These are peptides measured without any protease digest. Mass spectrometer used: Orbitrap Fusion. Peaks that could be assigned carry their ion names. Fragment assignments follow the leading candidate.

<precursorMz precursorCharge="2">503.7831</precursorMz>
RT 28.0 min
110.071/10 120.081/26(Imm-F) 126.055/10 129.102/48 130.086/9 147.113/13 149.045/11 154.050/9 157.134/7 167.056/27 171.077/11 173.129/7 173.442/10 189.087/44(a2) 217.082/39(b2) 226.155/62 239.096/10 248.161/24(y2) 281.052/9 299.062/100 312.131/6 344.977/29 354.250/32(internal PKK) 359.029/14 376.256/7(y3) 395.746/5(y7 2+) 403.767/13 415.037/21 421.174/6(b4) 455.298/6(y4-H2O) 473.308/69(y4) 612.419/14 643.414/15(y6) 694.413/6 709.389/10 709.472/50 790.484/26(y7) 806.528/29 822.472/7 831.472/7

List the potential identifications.
SEFGIPKKT
Assignment confidence: 99%

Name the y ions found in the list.
y2, y3, y4, y6 and y7.